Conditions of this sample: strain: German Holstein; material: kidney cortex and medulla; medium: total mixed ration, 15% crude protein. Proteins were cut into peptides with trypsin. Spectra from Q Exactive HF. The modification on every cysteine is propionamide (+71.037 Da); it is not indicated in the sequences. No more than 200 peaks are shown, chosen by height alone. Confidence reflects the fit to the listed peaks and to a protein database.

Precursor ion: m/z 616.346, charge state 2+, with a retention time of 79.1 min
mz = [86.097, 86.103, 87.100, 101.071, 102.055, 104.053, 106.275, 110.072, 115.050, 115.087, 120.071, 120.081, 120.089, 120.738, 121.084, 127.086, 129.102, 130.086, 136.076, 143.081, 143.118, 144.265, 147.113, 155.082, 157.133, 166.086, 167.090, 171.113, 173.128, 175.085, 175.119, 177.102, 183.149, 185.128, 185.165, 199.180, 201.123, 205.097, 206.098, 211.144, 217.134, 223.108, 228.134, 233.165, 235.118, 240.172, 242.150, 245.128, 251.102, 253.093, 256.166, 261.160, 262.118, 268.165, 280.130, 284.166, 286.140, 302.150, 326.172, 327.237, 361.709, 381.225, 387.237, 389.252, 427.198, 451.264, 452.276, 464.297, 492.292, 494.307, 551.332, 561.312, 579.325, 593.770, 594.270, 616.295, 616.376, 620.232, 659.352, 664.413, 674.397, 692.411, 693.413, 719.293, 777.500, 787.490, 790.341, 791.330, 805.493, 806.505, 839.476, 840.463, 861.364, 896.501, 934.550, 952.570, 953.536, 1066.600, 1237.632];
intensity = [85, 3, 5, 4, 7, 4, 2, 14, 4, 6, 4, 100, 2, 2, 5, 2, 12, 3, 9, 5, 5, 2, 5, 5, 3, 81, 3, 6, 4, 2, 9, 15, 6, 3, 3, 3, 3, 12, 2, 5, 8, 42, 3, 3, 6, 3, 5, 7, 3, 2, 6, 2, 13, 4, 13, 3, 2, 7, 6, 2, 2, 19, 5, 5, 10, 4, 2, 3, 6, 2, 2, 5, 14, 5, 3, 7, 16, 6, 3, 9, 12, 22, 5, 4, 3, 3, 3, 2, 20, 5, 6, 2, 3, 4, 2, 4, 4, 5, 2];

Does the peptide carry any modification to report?
Modifications to report: none.

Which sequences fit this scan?
IGAIHSLIFGGF (firm, 99%)

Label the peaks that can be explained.
120.081 [imm. F]; 86.097 [imm. L/I]; 166.086 [y1]; 223.108 [y2]; 692.411 [b7]; 805.493 [b8]; 110.072 [imm. H]; 579.325 [b6]; 280.130 [y3]; 262.118 [y3-18]; 205.097 [y2-18]; 674.397 [b7-18]; 427.198 [y4]; 664.413 [a7]; 492.292 [b5]; 171.113 [b2]; 1066.600 [b11]; 143.118 [a2]; 87.100 [imm. L/I 13C]; 121.084 [imm. F 13C]; 693.413 [b7 13C]; 561.312 [b6-18]; 242.150 [b3]; 952.570 [b9]; 451.264 [int. IHSL]; 173.128 [int. SL-28]; 115.050 [int. GG]; 233.165 [int. IF-28]; 185.128 [int. AI]; 157.133 [int. AI-28]; 201.123 [int. SL]; 167.090 [y1 13C]; 777.500 [a8]; 787.490 [b8-18]; 464.297 [a5]; 934.550 [b9-18]; 551.332 [a6]; 261.160 [int. IF]; 206.098 [y2-18 13C]

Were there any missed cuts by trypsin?
No, none.

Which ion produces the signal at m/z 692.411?
Ion: b7. m/z: 692.411. Corresponds to the first 7 residues (IGAIHSL), charge 1+.

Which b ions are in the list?
b2, b3, b5, b6, b7, b8, b9 and b11.